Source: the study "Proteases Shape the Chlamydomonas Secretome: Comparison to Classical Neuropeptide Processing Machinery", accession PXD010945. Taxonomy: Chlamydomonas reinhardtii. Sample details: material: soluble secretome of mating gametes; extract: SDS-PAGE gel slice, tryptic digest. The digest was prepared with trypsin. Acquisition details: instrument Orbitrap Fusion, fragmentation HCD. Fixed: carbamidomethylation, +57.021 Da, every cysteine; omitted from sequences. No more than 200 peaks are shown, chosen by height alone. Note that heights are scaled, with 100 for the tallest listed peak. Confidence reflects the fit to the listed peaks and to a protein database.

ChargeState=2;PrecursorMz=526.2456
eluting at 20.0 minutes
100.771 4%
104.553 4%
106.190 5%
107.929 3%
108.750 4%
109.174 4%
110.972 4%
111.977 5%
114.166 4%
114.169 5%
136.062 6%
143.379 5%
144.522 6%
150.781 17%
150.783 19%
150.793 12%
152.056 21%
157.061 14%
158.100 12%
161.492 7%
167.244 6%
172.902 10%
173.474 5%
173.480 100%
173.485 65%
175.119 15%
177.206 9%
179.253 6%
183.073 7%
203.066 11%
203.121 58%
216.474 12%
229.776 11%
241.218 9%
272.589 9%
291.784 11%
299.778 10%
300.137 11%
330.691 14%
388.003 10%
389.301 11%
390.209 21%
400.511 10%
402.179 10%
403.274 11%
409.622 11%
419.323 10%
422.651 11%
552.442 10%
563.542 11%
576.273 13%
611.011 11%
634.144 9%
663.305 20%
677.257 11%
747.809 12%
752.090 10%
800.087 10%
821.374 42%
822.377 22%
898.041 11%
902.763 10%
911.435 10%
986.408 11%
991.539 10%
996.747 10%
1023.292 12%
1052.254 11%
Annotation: a2 = 203.121; y9 = 821.374; y9 isotope = 822.377; y4 = 390.209; y7 = 663.305; y1 = 175.119; y6 = 576.273; b3-H2O = 300.137
Hits:
1) MVSASADGSAR, 0.99
Mods: none
Molecular formula: C40H70N14O17S
Monoisotopic mass: 1050.4764 Da
Precursor error: +0.2 ppm
Explained intensity: 22%
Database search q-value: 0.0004
Precursor neutral mass: 1050.477 Da
Order not shown by the fragments: M1-V2, S3-A4, A6-D7, G8-A10